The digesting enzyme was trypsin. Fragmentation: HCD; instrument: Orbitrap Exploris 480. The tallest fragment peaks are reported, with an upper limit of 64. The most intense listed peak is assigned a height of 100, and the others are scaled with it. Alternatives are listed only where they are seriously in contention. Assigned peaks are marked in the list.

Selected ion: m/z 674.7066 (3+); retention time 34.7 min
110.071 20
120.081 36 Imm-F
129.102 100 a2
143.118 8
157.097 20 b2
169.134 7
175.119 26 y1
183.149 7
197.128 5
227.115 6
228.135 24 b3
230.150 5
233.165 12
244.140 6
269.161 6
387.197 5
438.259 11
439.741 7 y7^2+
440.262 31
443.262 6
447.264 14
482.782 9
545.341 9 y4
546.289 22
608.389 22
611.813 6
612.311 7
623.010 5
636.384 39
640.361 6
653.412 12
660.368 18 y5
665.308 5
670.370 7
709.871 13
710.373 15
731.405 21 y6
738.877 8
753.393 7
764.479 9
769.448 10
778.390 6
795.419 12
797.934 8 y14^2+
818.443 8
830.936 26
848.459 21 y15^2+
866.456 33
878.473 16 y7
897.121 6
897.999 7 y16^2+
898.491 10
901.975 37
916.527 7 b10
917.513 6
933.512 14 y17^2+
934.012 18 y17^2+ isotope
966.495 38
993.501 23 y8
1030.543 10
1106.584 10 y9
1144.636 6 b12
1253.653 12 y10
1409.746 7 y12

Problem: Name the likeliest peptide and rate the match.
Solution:
* GVAVTGKGVFLDFADEIKR (99%)
Likely also present: SRPVPVKEAAALYRLHELMFPDR (4+), giving b2 = 244.140, y3 = 387.197, b4 = 440.262, b6 = 636.384, y5 = 665.308, b7 = 764.479, y6 = 778.390